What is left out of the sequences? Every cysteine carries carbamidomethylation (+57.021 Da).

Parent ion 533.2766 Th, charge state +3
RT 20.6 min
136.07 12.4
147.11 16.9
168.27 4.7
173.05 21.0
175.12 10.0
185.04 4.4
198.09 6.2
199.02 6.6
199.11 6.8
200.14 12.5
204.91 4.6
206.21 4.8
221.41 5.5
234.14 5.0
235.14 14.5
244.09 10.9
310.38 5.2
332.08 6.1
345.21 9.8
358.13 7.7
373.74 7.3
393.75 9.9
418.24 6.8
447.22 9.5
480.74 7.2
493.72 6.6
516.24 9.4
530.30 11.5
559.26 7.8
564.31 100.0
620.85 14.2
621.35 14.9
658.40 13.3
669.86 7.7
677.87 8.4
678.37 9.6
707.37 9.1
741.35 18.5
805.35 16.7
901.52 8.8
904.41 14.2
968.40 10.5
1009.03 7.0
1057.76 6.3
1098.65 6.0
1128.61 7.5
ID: N(deam)GANLPEDKKNQLR - secure
Modified residues: deamidation on N1
Theoretical neutral mass: 1596.8220 Da
Mass error: -8.8 ppm
Share of listed intensity explained: 46%
Protein: Peptidase family M3 Oligopeptidase A (Fjoh_0429, A5FMU9)
Protein's organism: Flavobacterium johnsoniae
Explained peaks:
ion	m/z
y_1	175.12
y_4	530.30
y_5	658.40
y_6^2+	393.75
y_7	901.52
y_9^2+	564.31
y_10^2+	620.85
y_11^2+	677.87
b_2	173.05
b_3	244.09
b_4	358.13
y_10^2+ isotope	621.35
y_11^2+ isotope	678.37

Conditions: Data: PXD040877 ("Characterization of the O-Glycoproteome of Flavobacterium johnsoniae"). organism=Flavobacterium johnsoniae UW101. Sample conditions: strain: UW101; material: soluble fraction; extract: SDS-PAGE gel bands, trypsin digest. The proteins had been digested by trypsin. The spectra were recorded on Orbitrap Fusion Lumos.